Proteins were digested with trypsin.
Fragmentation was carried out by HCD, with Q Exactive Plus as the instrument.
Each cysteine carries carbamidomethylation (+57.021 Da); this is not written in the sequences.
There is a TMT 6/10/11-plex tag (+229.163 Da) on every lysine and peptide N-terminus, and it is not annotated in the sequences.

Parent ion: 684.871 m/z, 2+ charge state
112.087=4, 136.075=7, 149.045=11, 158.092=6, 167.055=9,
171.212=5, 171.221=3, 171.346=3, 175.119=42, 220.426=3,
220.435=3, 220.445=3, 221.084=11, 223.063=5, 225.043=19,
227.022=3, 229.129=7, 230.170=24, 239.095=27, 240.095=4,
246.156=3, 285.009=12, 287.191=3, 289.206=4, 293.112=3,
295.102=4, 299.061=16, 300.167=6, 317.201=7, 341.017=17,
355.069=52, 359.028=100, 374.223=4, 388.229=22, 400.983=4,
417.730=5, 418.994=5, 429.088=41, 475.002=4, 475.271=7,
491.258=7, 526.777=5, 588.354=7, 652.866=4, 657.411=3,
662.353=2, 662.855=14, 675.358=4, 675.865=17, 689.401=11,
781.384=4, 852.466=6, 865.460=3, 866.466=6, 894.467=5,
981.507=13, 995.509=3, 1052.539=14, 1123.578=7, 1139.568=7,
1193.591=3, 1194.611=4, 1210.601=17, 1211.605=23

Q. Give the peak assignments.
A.
175.119	y1
246.156	y2
388.229	y4
781.384	y7
894.467	y8
995.509	y9
526.777	y10 2+
317.201	b1
374.223	b2
475.271	b3
588.354	b4
689.401	b5
852.466	b6
981.507	b7
1052.539	b8
1123.578	b9
1194.611	b10
158.092	y1-NH3
229.129	y2-NH3
300.167	y3-NH3
289.206	a1
675.865	parent-H2O 2+
112.087	immonium R-NH3
136.075	immonium Y
230.170	cleaved tag

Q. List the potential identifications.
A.
1. SGTLTYEAAAR (high, 99%)

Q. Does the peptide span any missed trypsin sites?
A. No missed sites.

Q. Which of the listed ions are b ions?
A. b1, b2, b3, b4, b5, b6, b7, b8, b9 and b10.

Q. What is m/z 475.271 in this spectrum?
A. m/z: 475.271 | Ion: b3 | Description: the first 3 residues (SGT), charge 1+